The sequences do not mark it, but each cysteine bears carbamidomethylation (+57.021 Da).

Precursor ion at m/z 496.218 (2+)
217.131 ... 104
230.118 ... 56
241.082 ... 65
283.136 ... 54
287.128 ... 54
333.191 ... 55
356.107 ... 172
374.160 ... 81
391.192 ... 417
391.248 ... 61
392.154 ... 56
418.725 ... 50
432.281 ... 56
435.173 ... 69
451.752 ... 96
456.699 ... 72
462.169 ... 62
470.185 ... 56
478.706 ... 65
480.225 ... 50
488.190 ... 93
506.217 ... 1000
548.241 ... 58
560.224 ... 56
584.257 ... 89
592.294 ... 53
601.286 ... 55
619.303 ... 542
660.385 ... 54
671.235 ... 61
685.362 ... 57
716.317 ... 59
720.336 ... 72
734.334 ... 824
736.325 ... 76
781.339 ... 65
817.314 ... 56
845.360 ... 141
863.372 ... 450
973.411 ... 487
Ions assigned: y_4 (506.217), y_6 (734.334), y_5 (619.303), y_7 (863.372), y_3 (391.192), b_3-NH3 (356.107), y_7-H2O (845.360), y_3-NH3 (374.160), b_2-NH3 (241.082), y_6-H2O (716.317), b_7 (817.314), y_5-H2O (601.286)
Best match: QEDLDSER [0.99]
Calculated mass: 990.4254 Da; Bonds covered: 6 of 7; From protein: Myosin-11 (Myh11, O08638); Specificity: one end was not made by the enzyme; Order taken from the database: S6-E7

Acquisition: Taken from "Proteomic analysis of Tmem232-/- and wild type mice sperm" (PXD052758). Sample organism: Mus musculus. Protease used: trypsin. Instrument for these spectra: timsTOF Pro. Peaks come from MaxQuant's processed lists, in which most multiply charged fragments are given as 1+.